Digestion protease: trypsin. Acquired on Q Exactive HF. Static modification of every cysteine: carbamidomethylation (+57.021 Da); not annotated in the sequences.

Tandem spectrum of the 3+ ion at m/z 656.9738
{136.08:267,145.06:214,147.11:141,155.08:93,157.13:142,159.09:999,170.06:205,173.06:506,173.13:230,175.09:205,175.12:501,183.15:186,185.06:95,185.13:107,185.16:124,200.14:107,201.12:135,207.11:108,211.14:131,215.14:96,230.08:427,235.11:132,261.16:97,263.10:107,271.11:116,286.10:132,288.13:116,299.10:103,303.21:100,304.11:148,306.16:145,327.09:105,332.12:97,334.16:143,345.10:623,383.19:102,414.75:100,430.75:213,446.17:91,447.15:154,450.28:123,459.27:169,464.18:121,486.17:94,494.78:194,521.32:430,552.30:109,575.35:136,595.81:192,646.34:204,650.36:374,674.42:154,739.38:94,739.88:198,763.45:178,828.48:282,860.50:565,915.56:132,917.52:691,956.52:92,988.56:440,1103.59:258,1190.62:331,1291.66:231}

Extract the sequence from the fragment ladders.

A precursor at m/z 656.9738 with charge 3+ means a neutral mass of 1967.900 Da.

Series: y; read from: C-terminus; start: water plus a proton (19.018):
y1 175.12: +156.10 = R
y2 303.21: +128.09 = K
y3 450.28: +147.07 = F
y4 521.32: +71.04 = A
y5 650.36: +129.04 = E
y6 763.45: +113.09 = L/I
y7 860.50: +97.05 = P
y8 917.52: +57.02 = G
y9 988.56: +71.04 = A
y10 1103.59: +115.03 = D
y11 1190.62: +87.03 = S
y12 1291.66: +101.04 = T
MH+ - last y ion: 677.25 = a stretch of undetermined residues

In the b series, reading runs from the N-terminus and begins at a proton (1.007):
b2 173.06: +172.05 = possibly D + G
b3 230.08: +57.02 = G
b4 345.10: +115.02 = D

Joining the ladders at b 345.10 and y 1291.66: 333.15 = possibly F + W

That gives [gap 172.05]GD[gap 333.15]TSDAGPLEAFKR; these steps do not settle the rest. L stands for leucine or isoleucine, which have the same mass.

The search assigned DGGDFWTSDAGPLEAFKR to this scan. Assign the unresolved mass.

Gap 172.05 -> DG (172.048)
Gap 333.15 -> FW (333.148)
Its calculated mass is 1967.901 Da, and the precursor gives 1967.900.

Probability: 0.99
Fragment annotation:
- a_2, 145.06
- int(GP), 155.08
- imm W, 159.09
- b_2, 173.06
- y_1, 175.12
- int(PL-CO), 183.15
- int(PL), 211.14
- b_3, 230.08
- int(DF-CO), 235.11
- int(DF), 263.10
- int(TSD-H2O), 286.10
- int(WT), 288.13
- y_2, 303.21
- int(TSD), 304.11
- int(FW-CO), 306.16
- b_4-H2O, 327.09
- int(FW), 334.16
- b_4, 345.10
- y_7²⁺, 430.75
- y_3, 450.28
- y_8²⁺, 459.27
- y_9²⁺, 494.78
- y_4, 521.32
- y_10²⁺, 552.30
- y_11²⁺, 595.81
- y_12²⁺, 646.34
- y_5, 650.36
- y_13²⁺, 739.38
- y_6, 763.45
- y_7, 860.50
- y_8, 917.52
- y_9, 988.56
- y_10, 1103.59
- y_11, 1190.62
- y_12, 1291.66